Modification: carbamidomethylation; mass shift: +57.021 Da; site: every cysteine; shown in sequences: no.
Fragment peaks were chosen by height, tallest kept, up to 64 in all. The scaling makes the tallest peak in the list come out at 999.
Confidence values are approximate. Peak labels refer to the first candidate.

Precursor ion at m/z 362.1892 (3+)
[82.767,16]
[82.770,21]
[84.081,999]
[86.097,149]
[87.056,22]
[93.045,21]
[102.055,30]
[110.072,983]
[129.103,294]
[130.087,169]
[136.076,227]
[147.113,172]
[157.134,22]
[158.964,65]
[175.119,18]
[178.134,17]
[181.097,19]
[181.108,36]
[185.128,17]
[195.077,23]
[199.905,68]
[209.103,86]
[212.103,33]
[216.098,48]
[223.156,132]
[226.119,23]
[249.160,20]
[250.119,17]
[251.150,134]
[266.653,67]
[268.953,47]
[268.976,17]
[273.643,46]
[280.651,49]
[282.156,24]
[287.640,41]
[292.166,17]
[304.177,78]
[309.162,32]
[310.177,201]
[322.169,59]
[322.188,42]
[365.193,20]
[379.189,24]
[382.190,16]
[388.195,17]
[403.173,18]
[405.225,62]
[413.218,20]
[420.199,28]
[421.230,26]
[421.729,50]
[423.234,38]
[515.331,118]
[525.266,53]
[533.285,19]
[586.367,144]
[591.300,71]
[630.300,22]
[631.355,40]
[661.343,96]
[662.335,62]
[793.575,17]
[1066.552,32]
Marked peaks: y1 +K (147.113), y2 +Y (310.177), y4 +TN (525.266), y6++ +TH (382.190), b2 +HL (251.150), b3 +A (322.188), b4 +T (423.234), b5++ +H (280.651), b6 +T (661.343), b7++ +N (388.195), y1-H2O (129.103), y1-NH3 (130.087), y2-H2O (292.166), b3-H2O (304.177), b4-H2O (405.225), b6-H2O++ (322.169), b7-H2O++ (379.189), a2 (223.156), int(LA-CO) (157.134), int(LA) (185.128), int(TN) (216.098), imm(K-NH3) (84.081), imm(L/I) (86.097), imm(N) (87.056), imm(H) (110.072), imm(Y) (136.076)
First choice: HLATHTNYK - 99%
Modified residues: none
Molecular formula: C48H73N15O14
Precursor error: -0.3 ppm
Share of listed intensity explained: 74%
Backbone bonds with an ion: 7 of 8
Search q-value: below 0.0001
Measured neutral mass: 1083.546 Da
Residues whose order the peaks leave open: H1-L2

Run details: Sample conditions: organism: Treponema phagedenis; material: cell pellet. Digestion protease: trypsin. Analysis was carried out on Q Exactive.